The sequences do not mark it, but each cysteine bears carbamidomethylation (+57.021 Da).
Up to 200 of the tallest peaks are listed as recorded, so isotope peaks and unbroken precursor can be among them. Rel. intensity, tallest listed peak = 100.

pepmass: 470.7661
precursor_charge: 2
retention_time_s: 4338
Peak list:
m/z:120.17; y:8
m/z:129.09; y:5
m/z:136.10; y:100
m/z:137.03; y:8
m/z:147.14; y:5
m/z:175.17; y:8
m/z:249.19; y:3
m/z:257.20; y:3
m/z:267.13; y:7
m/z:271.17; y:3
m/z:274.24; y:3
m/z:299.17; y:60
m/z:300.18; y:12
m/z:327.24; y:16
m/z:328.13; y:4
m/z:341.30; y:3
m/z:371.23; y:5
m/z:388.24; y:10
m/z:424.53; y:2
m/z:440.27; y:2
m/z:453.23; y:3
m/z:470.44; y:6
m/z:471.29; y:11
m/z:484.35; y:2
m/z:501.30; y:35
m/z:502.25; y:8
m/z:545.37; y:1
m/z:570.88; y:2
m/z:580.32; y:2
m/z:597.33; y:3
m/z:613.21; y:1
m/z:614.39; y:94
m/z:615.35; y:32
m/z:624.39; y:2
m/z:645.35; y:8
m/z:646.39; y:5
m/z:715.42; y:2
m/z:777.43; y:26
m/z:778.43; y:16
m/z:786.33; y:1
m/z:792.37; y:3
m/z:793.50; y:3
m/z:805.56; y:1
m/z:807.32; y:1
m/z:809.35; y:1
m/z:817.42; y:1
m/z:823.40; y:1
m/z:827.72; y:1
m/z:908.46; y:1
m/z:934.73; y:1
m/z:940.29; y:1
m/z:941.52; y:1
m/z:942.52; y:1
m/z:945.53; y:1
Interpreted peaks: 175.17 = y1, 274.24 = y2, 388.24 = y3, 501.30 = y4, 614.39 = y5, 777.43 = y6, 327.24 = b2, 440.27 = b3, 257.20 = y2-17, 371.23 = y3-17, 484.35 = y4-17, 597.33 = y5-17, 299.17 = a2, 502.25 = y4+i, 615.35 = y5+i, 778.43 = y6+i
Hits:
- YYLLNVR - 99%
Molecular formula: C45H69N11O11
Calculated mass: 939.5178 Da
Intensity explained: 60%
Source protein: G protein-coupled receptor 177 (wls, Q7T357)
Location: 195-201
Organism: Danio rerio
Observed mass: 939.518 Da
Residues whose order the peaks leave open: none

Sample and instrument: The origin of the sample is Danio rerio. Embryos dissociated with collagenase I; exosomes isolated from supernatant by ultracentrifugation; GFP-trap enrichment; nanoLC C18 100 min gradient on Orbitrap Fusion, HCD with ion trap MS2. Digest: trypsin. These are HCD spectra acquired on LTQ Orbitrap. MS2 resolution: low (0.5 m/z tolerance).